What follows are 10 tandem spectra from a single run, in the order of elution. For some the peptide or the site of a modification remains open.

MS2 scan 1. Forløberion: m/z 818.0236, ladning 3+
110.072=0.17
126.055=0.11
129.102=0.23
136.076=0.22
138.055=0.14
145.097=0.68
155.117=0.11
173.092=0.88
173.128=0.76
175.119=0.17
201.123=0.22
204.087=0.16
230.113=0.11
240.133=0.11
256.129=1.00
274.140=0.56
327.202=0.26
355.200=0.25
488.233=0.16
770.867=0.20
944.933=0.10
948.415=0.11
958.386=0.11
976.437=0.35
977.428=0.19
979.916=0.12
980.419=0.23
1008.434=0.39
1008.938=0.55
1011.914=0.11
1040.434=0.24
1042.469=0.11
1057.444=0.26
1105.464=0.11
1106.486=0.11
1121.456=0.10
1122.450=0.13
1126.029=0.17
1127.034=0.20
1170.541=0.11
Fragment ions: 175.12 y1 +R, 1121.46 y9, 1011.91 y18^2, 1040.43 y19^2 +G, 173.09 b2 +TA, 274.14 b3 +T, 980.42 b11, 1008.43 y19-64^2, 256.13 b3-18, 355.20 b4-18, 145.10 a2, 173.13 int. TV-28, 201.12 int. TV, 110.07 Imm-H, 136.08 Imm-Y, 1008.94 y19-64^2 13C, 1122.45 y9 13C
Sequence: TATVGGAM(+15.99)MGSTHIYDM(+31.99)STVMSR (confidence 0.20) / TATVGGAMM(+15.99)GSTHIYDM(+31.99)STVMSR (confidence 0.15)

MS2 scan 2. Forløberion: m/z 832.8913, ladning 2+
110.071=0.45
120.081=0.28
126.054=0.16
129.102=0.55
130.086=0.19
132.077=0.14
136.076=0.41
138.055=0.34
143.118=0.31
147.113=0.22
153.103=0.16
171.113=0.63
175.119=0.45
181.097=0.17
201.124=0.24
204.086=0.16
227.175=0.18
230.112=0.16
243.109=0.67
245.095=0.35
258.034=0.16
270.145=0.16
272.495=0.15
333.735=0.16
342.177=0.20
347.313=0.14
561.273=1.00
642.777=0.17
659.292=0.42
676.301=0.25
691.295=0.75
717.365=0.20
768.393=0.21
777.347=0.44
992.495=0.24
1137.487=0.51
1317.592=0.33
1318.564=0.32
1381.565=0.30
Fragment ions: 175.12 y1 +R, 561.27 y6, 676.30 y7 +N(+0.98), 777.35 y8 +T, 1137.49 y11 +SC(+57.02)I, 691.30 y13^2 +PM(+15.99), 171.11 b2 +AV, 1317.59 y13-64, 659.29 y13-64^2, 153.10 b2-18, 143.12 a2, 243.11 int. GAN, 245.10 int. PM(+15.99)
Sequence: AVIPM(+15.99)SC(+57.02)ITN(+0.98)GSGANR (confidence 0.98)
Formula: C66H113N21O25S2 | Theoretical neutral mass: 1663.7658 Da | Precursor error: +1.4 ppm

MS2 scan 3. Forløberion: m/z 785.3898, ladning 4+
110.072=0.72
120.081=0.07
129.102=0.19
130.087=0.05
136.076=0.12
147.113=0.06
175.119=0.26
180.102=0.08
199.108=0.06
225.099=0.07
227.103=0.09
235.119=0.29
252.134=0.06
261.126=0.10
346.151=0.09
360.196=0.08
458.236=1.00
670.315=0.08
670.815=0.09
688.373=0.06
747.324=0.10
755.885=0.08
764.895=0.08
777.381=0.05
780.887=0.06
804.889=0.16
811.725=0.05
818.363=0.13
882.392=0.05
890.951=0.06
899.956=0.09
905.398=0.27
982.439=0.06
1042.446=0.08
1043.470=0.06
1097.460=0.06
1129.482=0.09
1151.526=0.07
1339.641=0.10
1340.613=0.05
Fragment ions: 175.12 y1 +R, 458.24 y4 +PAD, 747.32 y7 +SSD, 818.36 y8 +A, 905.40 y9 +S, 1042.45 y10 +H, 1129.48 y11 +S, 670.32 y13^2 +PL, 804.89 y16^2 +PTA, 235.12 b2 +HP, 764.90 b14^2, 346.15 b3-18, 688.37 b6-18, 755.89 b14-18^2, 890.95 b17-17^2, 199.11 int. PT, 225.10 int. SH, 227.10 int. PE, 261.13 int. LM(+15.99), 110.07 Imm-H, 670.82 y13^2 13C
Sequence: HPELTKPPPLM(+15.99)AAEPTAPLSHSASSDPADR via the M+2 peak (confidence 0.90)
Formula: C135H214N38O46S | Theoretical neutral mass: 3135.5295 Da

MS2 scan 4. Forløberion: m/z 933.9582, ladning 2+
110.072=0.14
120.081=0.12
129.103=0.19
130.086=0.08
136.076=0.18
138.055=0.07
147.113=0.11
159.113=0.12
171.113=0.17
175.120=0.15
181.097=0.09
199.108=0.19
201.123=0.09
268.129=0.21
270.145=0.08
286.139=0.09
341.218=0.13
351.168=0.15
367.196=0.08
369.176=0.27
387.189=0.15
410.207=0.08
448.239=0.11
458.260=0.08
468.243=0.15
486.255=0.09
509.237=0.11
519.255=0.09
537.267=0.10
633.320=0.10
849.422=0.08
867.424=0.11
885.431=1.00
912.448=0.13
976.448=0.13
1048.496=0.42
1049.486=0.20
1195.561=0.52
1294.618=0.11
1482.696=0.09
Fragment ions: 147.11 y1 +K, 448.24 y4 +ATE, 885.43 y9, 1048.50 y10 +Y, 1195.56 y11 +F, 1294.62 y12 +V, 1482.70 y14 +ST, 129.10 y1-18, 130.09 y1-17, 867.42 y9-18, 367.20 b4-18, 159.11 a2, 171.11 int. VA, 181.10 int. PT-18, 199.11 int. PT, 201.12 int. TV, 268.13 int. PTS-18, 286.14 int. PTS, 387.19 int. PTST, 410.21 int. VFY, 486.26 int. PTSTV, 509.24 int. PSD(-18.01)GVA, 633.32 int. PTSTVF, 120.08 Imm-F, 136.08 Imm-Y
Sequence: SVPTSTVFYPSD(-18.01)GVATEK (confidence 0.30) / SVPTSTVFYPS(-18.01)DGVATEK (confidence 0.05)

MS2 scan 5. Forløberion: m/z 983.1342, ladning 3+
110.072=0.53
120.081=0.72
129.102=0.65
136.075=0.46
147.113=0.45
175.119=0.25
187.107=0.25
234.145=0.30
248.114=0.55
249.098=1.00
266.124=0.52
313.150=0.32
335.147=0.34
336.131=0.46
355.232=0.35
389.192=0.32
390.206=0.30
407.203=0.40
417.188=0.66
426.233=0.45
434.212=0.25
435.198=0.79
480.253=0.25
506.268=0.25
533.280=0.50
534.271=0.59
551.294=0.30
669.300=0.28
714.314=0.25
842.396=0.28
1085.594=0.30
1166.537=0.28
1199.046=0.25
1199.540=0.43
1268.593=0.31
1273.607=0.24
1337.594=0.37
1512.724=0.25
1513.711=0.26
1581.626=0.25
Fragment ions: 147.11 y1 +K, 234.15 y2 +S, 714.31 y6, 842.40 y7 +K, 1337.59 y12, 669.30 y12^2, 266.12 b2 +QH, 551.29 b5 +SVV, 129.10 y1-18, 1273.61 y12-64, 248.11 b2-18, 249.10 b2-17, 335.15 b3-18, 336.13 b3-17, 434.21 b4-18, 435.20 b4-17, 533.28 b5-18, 534.27 b5-17, 480.25 b9-17^2, 187.11 int. SV, 313.15 int. PSQ, 426.23 int. PSQI, 110.07 Imm-H, 120.08 Imm-F, 136.08 Imm-Y
Sequence: QHSVVPSQIFELEDGTSSYKDFAM(+15.99)SK via the M+1 peak (confidence 0.80)

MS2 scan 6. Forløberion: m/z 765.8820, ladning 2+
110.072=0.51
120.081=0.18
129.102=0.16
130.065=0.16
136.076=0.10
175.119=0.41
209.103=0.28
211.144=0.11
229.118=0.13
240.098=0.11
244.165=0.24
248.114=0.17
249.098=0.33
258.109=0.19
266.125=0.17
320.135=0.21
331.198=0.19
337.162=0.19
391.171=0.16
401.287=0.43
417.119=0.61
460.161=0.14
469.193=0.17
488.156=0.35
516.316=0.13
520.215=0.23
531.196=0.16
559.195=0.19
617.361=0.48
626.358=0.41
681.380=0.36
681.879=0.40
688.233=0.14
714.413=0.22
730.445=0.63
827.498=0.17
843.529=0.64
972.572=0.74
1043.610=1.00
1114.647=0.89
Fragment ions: 175.12 y1 +R, 401.29 y3 +LL, 516.32 y4 +D, 617.36 y5 +T, 730.45 y6 +I, 843.53 y7 +I, 972.57 y8 +E, 1043.61 y9 +A, 1114.65 y10 +A, 626.36 y11^2 +H, 417.12 b3 +C(+47.98)QH, 488.16 b4 +A, 559.20 b5 +A, 688.23 b6 +E, 681.38 y12-18^2, 681.88 y12-17^2, 460.16 a4, 531.20 a5, 209.10 int. HA, 229.12 int. DL, 266.13 int. QH, 337.16 int. QHA, 110.07 Imm-H
Sequence: C(+47.98)QHAAEIITDLLR (confidence 0.85)
Formula: C63H107N19O23S | Theoretical neutral mass: 1529.7508 Da | Precursor error: -0.9 ppm

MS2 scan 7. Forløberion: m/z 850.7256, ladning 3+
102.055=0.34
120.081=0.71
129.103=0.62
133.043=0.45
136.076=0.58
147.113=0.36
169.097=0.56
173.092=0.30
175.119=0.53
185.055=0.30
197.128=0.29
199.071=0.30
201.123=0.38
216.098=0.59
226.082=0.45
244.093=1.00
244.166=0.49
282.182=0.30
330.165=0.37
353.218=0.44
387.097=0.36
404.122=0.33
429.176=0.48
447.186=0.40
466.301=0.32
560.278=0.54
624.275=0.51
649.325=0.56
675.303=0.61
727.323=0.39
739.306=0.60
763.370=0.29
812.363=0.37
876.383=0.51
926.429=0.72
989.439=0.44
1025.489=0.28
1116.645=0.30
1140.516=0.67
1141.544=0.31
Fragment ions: 175.12 y1 +R, 624.28 y5, 739.31 y6 +N(+0.98), 989.44 y8 +LH, 727.32 y12^2, 244.09 b2 +NE, 404.12 b3 +C(+57.02), 560.28 y5-64, 675.30 y6-64, 812.36 y7-64, 226.08 b2-18, 387.10 b3-17, 216.10 a2, 282.18 int. PAL, 353.22 int. PALA, 466.30 int. PALAL, 102.06 Imm-E, 133.04 Imm-C(cam), 136.08 Imm-Y
Sequence: NEC(+57.02)DPALALLSDYVLHN(+0.98)SNTM(+15.99)R (confidence 0.80) / NEC(+57.02)DPALALLSDYVLHNSN(+0.98)TM(+15.99)R (confidence 0.05)

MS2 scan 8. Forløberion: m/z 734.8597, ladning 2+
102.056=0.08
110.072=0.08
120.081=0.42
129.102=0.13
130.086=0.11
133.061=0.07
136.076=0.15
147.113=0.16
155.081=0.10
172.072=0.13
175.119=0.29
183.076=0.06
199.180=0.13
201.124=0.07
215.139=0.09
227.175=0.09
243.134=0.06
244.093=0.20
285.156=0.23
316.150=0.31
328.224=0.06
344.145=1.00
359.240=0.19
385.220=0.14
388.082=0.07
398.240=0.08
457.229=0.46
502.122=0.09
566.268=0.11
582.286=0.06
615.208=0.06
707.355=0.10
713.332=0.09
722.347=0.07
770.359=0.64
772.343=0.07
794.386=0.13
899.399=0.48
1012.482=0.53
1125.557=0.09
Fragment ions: 175.12 y1 +R, 566.27 y4 +NNY, 713.33 y5 +F, 770.36 y6 +G, 899.40 y7 +E, 1012.48 y8 +L, 1125.56 y9 +L, 344.15 b3 +(+27.99)-SDL, 457.23 b4 +L, 316.15 a3, 199.18 int. LL-28, 215.14 int. LE-28, 227.18 int. LL, 243.13 int. LE, 102.06 Imm-E, 120.08 Imm-F, 136.08 Imm-Y
Sequence: (+27.99)-SDLLLEGFNNYR (confidence 0.80) / S(+27.99)DLLLEGFNNYR (confidence 0.05)

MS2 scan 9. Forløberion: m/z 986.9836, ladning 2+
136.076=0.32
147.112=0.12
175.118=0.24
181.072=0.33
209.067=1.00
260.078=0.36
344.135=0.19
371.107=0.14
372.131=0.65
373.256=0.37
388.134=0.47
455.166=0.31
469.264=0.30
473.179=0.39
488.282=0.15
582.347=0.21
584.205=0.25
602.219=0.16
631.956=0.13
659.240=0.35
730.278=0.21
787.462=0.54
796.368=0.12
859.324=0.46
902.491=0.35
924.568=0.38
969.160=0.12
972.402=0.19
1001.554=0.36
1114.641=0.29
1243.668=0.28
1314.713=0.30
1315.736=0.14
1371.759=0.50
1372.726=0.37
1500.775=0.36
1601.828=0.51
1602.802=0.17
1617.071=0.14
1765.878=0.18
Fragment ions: no assignments
Sequence: unknown

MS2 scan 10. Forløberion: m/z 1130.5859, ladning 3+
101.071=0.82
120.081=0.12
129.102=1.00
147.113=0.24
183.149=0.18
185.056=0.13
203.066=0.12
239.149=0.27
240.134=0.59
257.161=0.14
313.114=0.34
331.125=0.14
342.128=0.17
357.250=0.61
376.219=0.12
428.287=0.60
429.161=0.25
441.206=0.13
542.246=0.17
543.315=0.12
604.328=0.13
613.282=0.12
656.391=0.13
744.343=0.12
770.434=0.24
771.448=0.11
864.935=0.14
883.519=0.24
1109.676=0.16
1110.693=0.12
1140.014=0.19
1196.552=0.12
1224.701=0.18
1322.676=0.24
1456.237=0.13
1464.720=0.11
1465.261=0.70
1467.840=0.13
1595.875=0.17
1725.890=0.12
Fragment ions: 147.11 y1 +K, 357.25 y3 +PI, 428.29 y4 +A, 543.32 y5 +D, 656.39 y6 +L, 770.43 y7 +N, 883.52 y8 +L, 1109.68 y10 +LL, 1224.70 y11 +D, 1595.88 y14 +EEL, 1322.68 y24^2, 1465.26 y27^2 +PTS, 203.07 b2 +DS, 331.13 b3 +Q, 744.34 b7, 1140.01 b21^2, 1196.55 b22^2 +L, 129.10 y1-18, 1456.24 y27-18^2, 185.06 b2-18, 313.11 b3-18, 441.21 b4-18, 257.16 int. QK, 101.07 Imm-Q
Sequence: DSQKPTSPLQ(+0.98)SAGDHLEEELDLLLNLDAPIK via the M+2 peak (confidence 0.90)
Formula: C147H239N37O54 | Theoretical neutral mass: 3386.7093 Da

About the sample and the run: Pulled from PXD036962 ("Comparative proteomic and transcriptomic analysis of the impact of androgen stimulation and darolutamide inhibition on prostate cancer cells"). Sample from Homo sapiens. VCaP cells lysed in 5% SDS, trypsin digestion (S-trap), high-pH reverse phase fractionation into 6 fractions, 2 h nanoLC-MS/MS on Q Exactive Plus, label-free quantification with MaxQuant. Sample conditions: strain: VCaP; material: prostate cancer cell line. Peptides were produced with trypsin as the protease. Fragment spectra were generated by HCD and measured on Q Exactive Plus.